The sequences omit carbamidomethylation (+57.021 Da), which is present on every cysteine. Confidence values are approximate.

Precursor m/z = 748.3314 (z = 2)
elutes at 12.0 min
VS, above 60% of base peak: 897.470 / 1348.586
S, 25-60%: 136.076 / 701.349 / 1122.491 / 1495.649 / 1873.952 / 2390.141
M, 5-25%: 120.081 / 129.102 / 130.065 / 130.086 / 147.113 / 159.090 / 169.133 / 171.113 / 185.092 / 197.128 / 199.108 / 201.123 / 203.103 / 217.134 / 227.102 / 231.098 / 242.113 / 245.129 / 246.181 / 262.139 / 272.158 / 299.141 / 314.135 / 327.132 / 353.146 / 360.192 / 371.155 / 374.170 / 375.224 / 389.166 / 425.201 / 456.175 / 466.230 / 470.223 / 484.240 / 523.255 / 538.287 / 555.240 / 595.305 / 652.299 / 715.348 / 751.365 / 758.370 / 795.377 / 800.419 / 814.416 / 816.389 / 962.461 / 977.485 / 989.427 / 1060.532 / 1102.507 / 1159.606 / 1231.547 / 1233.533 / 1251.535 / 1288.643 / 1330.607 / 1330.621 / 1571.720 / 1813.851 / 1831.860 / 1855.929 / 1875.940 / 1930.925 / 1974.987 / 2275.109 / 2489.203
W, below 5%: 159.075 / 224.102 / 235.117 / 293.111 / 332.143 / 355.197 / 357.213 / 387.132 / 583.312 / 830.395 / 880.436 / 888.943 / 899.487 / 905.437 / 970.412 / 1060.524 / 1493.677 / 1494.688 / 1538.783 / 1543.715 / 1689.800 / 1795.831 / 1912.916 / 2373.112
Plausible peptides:
  FPECGFYGLYDK [confident, 99%]
Modifications: only the fixed ones | Monoisotopic mass: 1494.6490 Da | Mass error: -0.5 ppm | Bond coverage: 11 of 11 | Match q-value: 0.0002 | Residues whose order the peaks leave open: none
Matched peaks:
immonium F	120.081
y1-H2O+	129.102
y1-NH3+	130.086
immonium Y	136.076
y1+	147.113
a2+	217.134
b2+	245.129
y2+	262.139
b3+	374.170
internal PEC	387.132
y3+	425.201
y4+	538.287
y5+	595.305
y6+	758.370
y7+	905.437
y8+	962.461
y9+	1122.491
y10-H2O+	1233.533
y10+	1251.535
y11+	1348.586
prec+	1495.649

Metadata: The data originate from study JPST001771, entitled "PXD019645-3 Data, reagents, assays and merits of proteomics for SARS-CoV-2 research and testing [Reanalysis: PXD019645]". Sample details: material: cells. Peptides were produced with trypsin as the protease. Note that the instrument was Orbitrap Fusion Lumos.